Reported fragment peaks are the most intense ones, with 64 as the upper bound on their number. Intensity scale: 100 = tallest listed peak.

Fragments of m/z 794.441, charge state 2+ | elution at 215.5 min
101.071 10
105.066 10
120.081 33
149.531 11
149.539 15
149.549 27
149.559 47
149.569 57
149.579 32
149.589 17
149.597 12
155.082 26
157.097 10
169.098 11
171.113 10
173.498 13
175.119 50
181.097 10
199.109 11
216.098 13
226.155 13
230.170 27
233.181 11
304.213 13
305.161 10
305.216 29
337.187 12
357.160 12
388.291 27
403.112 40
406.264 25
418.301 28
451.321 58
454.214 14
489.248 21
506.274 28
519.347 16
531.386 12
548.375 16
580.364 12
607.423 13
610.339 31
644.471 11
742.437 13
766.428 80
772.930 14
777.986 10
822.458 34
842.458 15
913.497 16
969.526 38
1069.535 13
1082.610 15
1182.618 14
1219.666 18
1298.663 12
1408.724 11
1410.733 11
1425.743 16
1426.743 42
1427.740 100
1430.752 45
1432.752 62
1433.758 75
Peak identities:
y1	175.119
y4	506.274
y6	766.428
y9	1069.535
y10	1182.618
b1	406.264
b2	519.347
b5	822.458
b6	969.526
b7	1082.610
y2-17	305.161
y4-17	489.248
Imm-F	120.081
tag ion	305.216
Matches: {"[TMTpro]-TITSDFIPSFR": "very strong"}
Calculated monoisotopic mass: 1586.8629 Da | Intensity explained: 26% | Cleavages seen: 6 of 10 | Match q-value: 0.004 | Source protein: Complement C3 (C3, Q2UVX4) | Species: Bos taurus | Termini: one end was not made by the enzyme

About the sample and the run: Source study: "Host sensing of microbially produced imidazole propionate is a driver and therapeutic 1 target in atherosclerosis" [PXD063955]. In terms of species, the sample is from Mus musculus. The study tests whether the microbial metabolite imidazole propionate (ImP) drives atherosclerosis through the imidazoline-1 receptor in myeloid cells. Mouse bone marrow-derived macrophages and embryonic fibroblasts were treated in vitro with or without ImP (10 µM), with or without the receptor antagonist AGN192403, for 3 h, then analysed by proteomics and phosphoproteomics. Proteolysis was carried out with trypsin. The measurements used Orbitrap Fusion as the mass spectrometer and HCD for fragmentation.